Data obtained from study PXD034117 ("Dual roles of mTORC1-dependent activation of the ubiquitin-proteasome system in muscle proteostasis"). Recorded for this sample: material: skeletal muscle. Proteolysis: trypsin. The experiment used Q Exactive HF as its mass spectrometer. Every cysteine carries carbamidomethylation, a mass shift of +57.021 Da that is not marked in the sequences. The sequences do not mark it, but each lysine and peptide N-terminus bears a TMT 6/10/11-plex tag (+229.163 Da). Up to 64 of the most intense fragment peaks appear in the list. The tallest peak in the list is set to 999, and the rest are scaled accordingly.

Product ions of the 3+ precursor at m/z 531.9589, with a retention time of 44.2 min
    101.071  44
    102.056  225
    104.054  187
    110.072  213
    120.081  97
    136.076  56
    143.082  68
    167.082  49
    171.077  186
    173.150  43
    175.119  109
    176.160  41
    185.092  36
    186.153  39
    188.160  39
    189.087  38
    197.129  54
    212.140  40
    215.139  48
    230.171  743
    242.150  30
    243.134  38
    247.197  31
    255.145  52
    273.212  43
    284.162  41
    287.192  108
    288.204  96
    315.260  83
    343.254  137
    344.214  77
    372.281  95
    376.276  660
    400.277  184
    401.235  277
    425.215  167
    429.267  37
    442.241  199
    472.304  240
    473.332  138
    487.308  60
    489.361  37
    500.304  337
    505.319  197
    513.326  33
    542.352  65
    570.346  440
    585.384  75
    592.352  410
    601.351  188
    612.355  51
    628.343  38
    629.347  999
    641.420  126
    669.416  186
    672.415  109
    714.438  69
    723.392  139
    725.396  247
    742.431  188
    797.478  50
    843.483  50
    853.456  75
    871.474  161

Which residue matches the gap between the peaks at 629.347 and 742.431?
That is a gap of 113.084, so it matches leucine or isoleucine (L/I) (residue mass 113.084).

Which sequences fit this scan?
#1 NGVEIEMSEK | 99%

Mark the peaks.
- 629.347: b4
- 230.171: intact tag
- 376.276: y1
- 592.352: y3
- 500.304: b3
- 401.235: b2
- 472.304: a3
- 102.056: immonium E
- 505.319: y2
- 601.351: a4
- 742.431: b5
- 104.054: immonium M
- 871.474: b6
- 723.392: y4
- 344.214: b1
- 853.456: b6-H2O
- 714.438: a5
- 487.308: y2-H2O
- 843.483: a6
- 215.139: int(EI-CO)
- 243.134: int(EI)

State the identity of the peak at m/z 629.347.
The peak at m/z 629.347 belongs to b4, i.e. the first 4 residues (NGVE), charge 1+.

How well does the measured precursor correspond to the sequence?
Using the theoretical m/z of 531.9568, one obtains an error of +4.0 ppm.